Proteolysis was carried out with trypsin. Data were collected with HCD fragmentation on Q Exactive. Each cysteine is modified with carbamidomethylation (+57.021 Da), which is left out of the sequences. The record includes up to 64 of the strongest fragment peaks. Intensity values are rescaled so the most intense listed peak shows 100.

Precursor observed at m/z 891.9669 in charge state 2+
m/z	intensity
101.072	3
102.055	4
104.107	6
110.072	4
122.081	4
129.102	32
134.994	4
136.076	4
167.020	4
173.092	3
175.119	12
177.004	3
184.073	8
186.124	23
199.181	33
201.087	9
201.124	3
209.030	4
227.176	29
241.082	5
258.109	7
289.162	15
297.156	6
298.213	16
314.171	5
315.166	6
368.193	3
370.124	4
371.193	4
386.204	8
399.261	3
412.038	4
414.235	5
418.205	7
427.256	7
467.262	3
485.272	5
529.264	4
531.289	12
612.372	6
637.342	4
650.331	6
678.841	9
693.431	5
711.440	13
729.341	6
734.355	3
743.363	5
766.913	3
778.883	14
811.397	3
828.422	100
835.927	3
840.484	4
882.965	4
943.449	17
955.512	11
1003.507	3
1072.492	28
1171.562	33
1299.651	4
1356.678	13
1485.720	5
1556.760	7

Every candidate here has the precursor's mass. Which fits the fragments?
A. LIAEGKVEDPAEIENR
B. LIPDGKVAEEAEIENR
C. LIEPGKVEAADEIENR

The peptide is LIAEGKVEDPAEIENR (A). Totals of matched b and y ions: 23 for A, 7 for B and 7 for C.

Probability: 99%
Peak annotations:
y1: 175.12
y2: 289.16
y3: 418.21
y4: 531.29
y7: 828.42
y8: 943.45
y9: 1072.49
y10: 1171.56
y11: 1299.65
y11^2+: 650.33
y12: 1356.68
y12^2+: 678.84
y13: 1485.72
y13^2+: 743.36
y14: 1556.76
y14^2+: 778.88
b2: 227.18
b3: 298.21
b4: 427.26
b6: 612.37
b7: 711.44
b8: 840.48
b9: 955.51
y7-NH3: 811.40
y13-H2O^2+: 734.36
b7-H2O: 693.43
a2: 199.18
a4: 399.26
precursor-H2O^2+: 882.97
AE-CO internal: 173.09
GK internal: 186.12
AE internal: 201.09
AEG internal: 258.11
EGK-H2O internal: 297.16
IAE internal: 314.17
EGK internal: 315.17
IAEG internal: 371.19
AEGK internal: 386.20
EGKV internal: 414.24
imm(E): 102.06